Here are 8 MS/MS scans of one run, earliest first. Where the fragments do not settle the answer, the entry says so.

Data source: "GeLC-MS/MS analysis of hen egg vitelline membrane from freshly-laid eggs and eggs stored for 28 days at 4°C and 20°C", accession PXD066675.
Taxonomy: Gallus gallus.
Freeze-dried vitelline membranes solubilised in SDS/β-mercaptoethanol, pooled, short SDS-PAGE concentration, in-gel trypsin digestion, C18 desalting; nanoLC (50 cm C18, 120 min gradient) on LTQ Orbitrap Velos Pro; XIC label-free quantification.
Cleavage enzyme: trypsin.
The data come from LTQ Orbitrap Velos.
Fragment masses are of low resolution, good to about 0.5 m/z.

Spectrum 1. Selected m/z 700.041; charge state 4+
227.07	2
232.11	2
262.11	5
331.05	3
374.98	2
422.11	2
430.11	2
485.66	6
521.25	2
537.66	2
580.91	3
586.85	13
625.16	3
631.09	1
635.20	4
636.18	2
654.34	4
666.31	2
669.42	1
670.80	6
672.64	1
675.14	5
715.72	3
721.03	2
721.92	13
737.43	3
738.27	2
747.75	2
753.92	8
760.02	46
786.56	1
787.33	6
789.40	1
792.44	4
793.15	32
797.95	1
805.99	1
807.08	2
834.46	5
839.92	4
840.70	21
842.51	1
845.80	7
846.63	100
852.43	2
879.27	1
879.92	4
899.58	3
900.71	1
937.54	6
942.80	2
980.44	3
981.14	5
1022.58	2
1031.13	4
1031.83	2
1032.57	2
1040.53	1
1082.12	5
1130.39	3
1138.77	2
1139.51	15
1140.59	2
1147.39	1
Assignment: TC[Carbamidomethyl]C[Carbamidomethyl]VDTTSDFHTC[Carbamidomethyl]QDKGGHC[Carbamidomethyl]VSPK (0.99)
Modified residues: carbamidomethylation on C2, carbamidomethylation on C3, carbamidomethylation on C13 and carbamidomethylation on C20; Backbone bonds with an ion: 10 of 23; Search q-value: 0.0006
Peak identities: y20^3+ = 760.02, b13^2+ = 793.15, y15^3+ = 586.85, y20-H2O^3+ = 753.92, b2 = 262.11, y18^2+ = 1031.13, y3 = 331.05, y17^2+ = 980.44, y16^3+ = 625.16, y23^3+ = 899.58, b3 = 422.11

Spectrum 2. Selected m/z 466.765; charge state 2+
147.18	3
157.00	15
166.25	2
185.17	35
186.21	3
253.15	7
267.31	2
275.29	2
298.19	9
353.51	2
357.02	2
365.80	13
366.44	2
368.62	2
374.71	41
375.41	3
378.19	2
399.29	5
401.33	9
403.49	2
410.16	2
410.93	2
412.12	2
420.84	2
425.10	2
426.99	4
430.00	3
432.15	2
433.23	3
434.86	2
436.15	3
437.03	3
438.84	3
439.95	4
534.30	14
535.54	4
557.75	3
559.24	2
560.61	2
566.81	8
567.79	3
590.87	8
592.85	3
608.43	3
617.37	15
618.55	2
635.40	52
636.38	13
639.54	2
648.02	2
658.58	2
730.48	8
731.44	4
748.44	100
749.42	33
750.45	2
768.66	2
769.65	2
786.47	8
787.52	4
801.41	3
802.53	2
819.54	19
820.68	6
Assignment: IALTC[Carbamidomethyl]VQK (0.99)
Modified residues: carbamidomethylation on C5; Backbone bonds with an ion: 6 of 7; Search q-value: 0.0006; Organism: Gallus gallus
Peak identities: y6 = 748.44, y5 = 635.40, y6^2+ = 374.71, b2 = 185.17, y6 isotope = 749.42, y7 = 819.54, y5-H2O = 617.37, y4 = 534.30, y6-H2O^2+ = 365.80, y5 isotope = 636.38, b3 = 298.19, y7-H2O^2+ = 401.33, y6-H2O = 730.48, b7 = 786.47, y7 isotope = 820.68, b4 = 399.29, b7 isotope = 787.52, y7-H2O = 801.41, y1 = 147.18, y2 = 275.29, y5-H2O isotope = 618.55

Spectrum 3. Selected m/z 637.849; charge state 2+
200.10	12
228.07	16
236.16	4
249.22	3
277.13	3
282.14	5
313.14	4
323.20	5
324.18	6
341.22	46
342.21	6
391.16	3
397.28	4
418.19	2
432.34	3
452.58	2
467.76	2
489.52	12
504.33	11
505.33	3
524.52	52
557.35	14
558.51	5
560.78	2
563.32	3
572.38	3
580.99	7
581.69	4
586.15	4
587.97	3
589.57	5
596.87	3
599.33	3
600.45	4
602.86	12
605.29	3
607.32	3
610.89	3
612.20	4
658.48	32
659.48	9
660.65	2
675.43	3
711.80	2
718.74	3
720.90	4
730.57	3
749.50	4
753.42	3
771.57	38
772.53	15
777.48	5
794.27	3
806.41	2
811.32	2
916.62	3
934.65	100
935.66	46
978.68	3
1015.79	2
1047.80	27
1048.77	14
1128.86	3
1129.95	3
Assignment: NLIYITC[Carbamidomethyl]HLK (0.99)
Modified residues: carbamidomethylation on C7; Backbone bonds with an ion: 8 of 9; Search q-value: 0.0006
Peak identities: y7 = 934.65, y8^2+ = 524.52, b3 = 341.22, y7 isotope = 935.66, y6 = 771.57, y5 = 658.48, y8 = 1047.80, b2 = 228.07, y6 isotope = 772.53, y4 = 557.35, y8 isotope = 1048.77, a2 = 200.10, b4 = 504.33, y5 isotope = 659.48, b3-NH3 = 324.18, b3-H2O = 323.20, y4 isotope = 558.51, b5-NH3 = 600.45, y3 = 397.28, b9 = 1128.86, y7-H2O = 916.62, b4 isotope = 505.33, y6-H2O = 753.42, b9 isotope = 1129.95, b8 = 1015.79

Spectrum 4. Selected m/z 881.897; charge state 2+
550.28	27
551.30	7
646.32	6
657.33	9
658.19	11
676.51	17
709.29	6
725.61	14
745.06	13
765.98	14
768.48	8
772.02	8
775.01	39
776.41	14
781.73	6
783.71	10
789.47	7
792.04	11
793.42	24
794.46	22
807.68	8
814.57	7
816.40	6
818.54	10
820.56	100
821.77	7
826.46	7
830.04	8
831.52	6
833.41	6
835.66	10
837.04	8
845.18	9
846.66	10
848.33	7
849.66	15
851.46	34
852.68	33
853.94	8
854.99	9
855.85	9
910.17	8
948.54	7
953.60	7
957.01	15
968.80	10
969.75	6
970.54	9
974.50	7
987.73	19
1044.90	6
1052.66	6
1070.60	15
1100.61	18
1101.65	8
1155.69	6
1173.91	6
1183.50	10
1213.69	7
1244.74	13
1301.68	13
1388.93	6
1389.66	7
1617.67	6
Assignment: ITC[Carbamidomethyl]SGGSGSYGWFQQK (0.99)
Modified residues: carbamidomethylation on C3; Backbone bonds with an ion: 6 of 15; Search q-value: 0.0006; Organism: Gallus gallus
Peak identities: y14^2+ = 775.01, y4 = 550.28, y6 = 793.42, y9 = 1100.61, y14-H2O^2+ = 765.98, y6-NH3 = 776.41, y12 = 1301.68, y11 = 1244.74, b10 = 970.54, y9 isotope = 1101.65, y4 isotope = 551.30, b12 = 1213.69, b9-H2O = 789.47

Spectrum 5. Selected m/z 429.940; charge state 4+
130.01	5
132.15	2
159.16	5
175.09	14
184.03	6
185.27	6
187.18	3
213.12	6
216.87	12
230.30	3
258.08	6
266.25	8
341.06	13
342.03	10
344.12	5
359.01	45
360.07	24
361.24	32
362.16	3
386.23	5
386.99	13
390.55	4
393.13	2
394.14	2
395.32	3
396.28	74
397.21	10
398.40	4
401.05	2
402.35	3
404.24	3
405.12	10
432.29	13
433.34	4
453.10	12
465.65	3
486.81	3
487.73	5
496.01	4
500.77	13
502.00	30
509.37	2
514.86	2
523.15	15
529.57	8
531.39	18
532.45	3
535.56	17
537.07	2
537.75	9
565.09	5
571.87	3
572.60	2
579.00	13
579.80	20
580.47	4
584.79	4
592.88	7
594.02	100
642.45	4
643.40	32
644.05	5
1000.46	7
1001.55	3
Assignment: unassigned

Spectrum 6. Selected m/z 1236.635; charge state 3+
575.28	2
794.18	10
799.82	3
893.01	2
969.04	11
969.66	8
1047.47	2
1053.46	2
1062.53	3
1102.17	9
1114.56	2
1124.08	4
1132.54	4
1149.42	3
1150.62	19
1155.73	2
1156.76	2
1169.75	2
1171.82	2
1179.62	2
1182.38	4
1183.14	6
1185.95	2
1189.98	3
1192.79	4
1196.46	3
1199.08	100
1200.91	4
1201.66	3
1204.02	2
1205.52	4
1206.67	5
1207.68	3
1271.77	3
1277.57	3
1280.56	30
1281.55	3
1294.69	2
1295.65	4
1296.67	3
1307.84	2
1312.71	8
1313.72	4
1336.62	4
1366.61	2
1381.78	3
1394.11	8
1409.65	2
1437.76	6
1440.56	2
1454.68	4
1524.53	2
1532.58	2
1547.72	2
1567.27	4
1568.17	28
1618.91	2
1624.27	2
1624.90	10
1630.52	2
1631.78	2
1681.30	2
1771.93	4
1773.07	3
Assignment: SPYLNPYSNIYPPPPAPGPVPNYPTVTRPLIC[Carbamidomethyl]R (0.90)
Modified residues: carbamidomethylation on C32; Backbone bonds with an ion: 7 of 32; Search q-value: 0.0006; Organism: Gallus gallus
Peak identities: y22^2+ = 1199.08, y23^2+ = 1280.56, y21^2+ = 1150.62, y17^2+ = 969.04, y13^2+ = 794.18, y25^2+ = 1394.11, b11 = 1312.71, b10-NH3 = 1132.54, b11 isotope = 1313.72, b16 = 1771.93, b11-NH3 = 1295.65, y28^2+ = 1567.27, b10 = 1149.42, b11-NH3 isotope = 1296.67, b16 isotope = 1773.07, b12 = 1409.65, b5 = 575.28

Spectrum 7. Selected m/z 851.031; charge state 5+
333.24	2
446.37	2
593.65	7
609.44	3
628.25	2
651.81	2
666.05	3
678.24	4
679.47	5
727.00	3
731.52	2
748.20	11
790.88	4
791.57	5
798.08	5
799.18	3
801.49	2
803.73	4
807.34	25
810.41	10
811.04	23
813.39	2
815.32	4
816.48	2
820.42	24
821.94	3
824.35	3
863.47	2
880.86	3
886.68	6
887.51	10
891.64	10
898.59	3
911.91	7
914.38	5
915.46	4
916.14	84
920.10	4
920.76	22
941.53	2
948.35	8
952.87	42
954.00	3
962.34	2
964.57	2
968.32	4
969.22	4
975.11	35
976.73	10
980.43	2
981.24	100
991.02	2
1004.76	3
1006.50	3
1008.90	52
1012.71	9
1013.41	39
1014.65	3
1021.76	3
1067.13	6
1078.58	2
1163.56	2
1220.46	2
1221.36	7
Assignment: GFQIM[Oxidation]PHVQYIYTEASESLC[Carbamidomethyl]GVKLEVNKYQYLITGR (0.90)
Modified residues: oxidation on M5 and carbamidomethylation on C20; Backbone bonds with an ion: 2 of 35; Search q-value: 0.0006; Organism: Gallus gallus
Peak identities: y8 = 1013.41, y19^3+ = 748.20, b7-NH3 = 810.41

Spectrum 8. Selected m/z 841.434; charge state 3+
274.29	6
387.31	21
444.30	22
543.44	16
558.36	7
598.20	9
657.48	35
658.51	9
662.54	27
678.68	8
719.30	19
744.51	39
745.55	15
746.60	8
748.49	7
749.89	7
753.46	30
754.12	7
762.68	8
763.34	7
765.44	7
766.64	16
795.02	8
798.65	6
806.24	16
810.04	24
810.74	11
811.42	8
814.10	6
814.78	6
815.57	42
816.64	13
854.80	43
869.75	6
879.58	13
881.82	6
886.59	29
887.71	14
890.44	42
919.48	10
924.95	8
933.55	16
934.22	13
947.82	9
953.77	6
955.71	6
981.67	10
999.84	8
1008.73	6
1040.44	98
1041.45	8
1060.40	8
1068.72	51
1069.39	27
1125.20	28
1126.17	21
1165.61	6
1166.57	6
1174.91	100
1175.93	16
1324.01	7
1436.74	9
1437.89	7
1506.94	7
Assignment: M[Oxidation]M[Oxidation]ISTAVIEDAELSLAASNVGLVR (0.99)
Modified residues: oxidation on M1 and oxidation on M2; Backbone bonds with an ion: 13 of 23; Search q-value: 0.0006
Peak identities: b23^2+ = 1174.91, b20^2+ = 1040.44, b21^2+ = 1068.72, b16^2+ = 854.80, y8 = 815.57, y7 = 744.51, y6 = 657.48, b14-H2O^2+ = 753.46, y9 = 886.59, b22^2+ = 1125.20, b12^2+ = 662.54, b15-H2O^2+ = 810.04, y4 = 444.30, y3 = 387.31, b13^2+ = 719.30, y5 = 543.44, b18^2+ = 933.55, y7 isotope = 745.55, y9 isotope = 887.71, y8 isotope = 816.64, y10-H2O or b19-H2O^2+ = 981.67, b13 = 1436.74, y6 isotope = 658.51, b14^2+ = 762.68, y10 = 999.84, b13 isotope = 1437.89, b7-H2O = 748.49, b23-H2O^2+ = 1165.61, y2 = 274.29, b9 = 1008.73